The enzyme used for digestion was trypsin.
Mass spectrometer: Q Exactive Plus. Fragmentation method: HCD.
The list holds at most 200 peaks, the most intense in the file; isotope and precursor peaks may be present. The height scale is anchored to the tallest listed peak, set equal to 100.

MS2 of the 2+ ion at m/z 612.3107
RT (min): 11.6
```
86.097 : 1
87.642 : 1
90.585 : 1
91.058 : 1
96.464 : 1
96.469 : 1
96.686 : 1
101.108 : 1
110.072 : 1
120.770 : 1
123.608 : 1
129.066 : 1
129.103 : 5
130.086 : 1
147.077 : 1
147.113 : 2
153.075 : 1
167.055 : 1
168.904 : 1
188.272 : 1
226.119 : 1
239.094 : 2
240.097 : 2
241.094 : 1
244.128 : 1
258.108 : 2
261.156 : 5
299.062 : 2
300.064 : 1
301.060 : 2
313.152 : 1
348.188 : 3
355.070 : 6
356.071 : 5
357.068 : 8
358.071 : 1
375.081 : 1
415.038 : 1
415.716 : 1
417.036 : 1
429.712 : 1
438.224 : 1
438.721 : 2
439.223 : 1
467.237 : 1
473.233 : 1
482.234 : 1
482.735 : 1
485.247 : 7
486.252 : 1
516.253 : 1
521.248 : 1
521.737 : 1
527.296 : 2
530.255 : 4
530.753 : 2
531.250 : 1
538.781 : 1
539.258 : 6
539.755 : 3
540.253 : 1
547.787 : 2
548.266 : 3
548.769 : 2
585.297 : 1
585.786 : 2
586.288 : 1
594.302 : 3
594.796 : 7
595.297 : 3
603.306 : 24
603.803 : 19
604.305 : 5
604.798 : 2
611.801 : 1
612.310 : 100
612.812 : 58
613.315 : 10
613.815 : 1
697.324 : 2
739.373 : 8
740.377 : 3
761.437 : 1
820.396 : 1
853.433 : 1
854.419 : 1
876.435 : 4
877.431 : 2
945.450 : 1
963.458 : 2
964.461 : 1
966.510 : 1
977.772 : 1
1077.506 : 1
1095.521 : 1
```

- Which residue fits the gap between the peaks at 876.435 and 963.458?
  Between the peaks lies a gap of 87.023, matching serine (S), for which the residue mass is 87.032.

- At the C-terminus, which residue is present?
  Lysine, K.

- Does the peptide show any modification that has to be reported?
  None to report.

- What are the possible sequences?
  {"EQIRPDHSNK": 0.99}

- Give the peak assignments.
  y_1 147.113 | y_2 261.156 | y_3 348.188 | y_4 485.247 | y_6 697.324 | y_7 853.433 | y_8 966.510 | y_9(2+) 547.787 | b_2 258.108 | b_4 527.296 | b_6 739.373 | b_7 876.435 | b_7(2+) 438.721 | b_8 963.458 | b_8(2+) 482.234 | b_9 1077.506 | b_9(2+) 539.258 | y_1-H2O 129.103 | y_1-NH3 130.086 | y_2-NH3 244.128 | y_4-H2O 467.237 | y_9-H2O(2+) 538.781 | b_7-H2O(2+) 429.712 | b_8-H2O 945.450 | b_8-H2O(2+) 473.233 | b_9-H2O(2+) 530.255 | precursor-H2O(2+) 603.306 | precursor(2+) 612.310 | imm L/I 86.097 | imm K 101.108 | imm H 110.072 | b_7(2+) 13C 439.223 | b_8(2+) 13C 482.735 | y_4 13C 486.252 | b_9-H2O(2+) 13C 530.753 | b_9-H2O(2+) 13C2 531.250 | b_9(2+) 13C 539.755 | b_9(2+) 13C2 540.253 | precursor-H2O(2+) 13C 603.803 | precursor-H2O(2+) 13C2 604.305 | precursor(2+) 13C 612.812 | precursor(2+) 13C2 613.315 | precursor(2+) 13C3 613.815 | b_6 13C 740.377 | b_7 13C 877.431 | b_8 13C 964.461

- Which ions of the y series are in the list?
  y1, y2, y3, y4, y6, y7, y8 and y9.